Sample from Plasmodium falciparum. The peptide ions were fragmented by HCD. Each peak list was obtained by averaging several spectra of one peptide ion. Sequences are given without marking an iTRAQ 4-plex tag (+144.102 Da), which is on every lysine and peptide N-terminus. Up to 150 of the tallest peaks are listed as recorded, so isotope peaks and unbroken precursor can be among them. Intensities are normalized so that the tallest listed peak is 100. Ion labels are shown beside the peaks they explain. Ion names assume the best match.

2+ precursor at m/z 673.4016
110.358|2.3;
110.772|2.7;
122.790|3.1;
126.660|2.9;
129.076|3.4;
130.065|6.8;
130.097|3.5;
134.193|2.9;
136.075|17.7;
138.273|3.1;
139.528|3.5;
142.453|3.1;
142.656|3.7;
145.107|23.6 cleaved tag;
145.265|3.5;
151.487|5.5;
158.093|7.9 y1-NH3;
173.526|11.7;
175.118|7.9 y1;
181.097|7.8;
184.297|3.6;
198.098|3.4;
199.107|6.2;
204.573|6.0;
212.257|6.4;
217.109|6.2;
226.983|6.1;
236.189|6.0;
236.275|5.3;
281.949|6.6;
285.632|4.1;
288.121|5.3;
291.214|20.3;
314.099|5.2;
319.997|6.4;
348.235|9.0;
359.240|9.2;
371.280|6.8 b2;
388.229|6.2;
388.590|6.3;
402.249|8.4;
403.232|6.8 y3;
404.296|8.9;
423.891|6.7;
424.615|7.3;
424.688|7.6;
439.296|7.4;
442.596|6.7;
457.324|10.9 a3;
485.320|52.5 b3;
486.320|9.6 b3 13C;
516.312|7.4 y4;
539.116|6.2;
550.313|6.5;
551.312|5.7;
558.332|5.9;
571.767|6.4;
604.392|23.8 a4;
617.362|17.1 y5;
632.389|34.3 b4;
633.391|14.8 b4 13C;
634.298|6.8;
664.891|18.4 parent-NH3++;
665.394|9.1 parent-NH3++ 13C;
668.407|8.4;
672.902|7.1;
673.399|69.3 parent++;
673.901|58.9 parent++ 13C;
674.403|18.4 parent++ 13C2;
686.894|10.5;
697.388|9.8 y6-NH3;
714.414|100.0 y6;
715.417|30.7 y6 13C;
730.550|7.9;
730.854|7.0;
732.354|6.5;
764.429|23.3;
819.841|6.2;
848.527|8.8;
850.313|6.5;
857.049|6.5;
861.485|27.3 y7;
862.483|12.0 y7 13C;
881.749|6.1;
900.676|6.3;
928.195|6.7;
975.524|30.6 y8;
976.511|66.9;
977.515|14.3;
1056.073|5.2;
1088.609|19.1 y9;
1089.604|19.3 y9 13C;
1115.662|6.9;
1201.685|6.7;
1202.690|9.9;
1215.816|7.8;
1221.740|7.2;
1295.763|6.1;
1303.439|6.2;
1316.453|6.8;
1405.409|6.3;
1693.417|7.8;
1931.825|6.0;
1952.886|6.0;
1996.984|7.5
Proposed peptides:
* LLNFPTIVER - secure
PTMs: only the fixed ones
Calculated monoisotopic mass: 1344.7887 Da
Share of listed intensity explained: 52%
Bond coverage: 8 of 9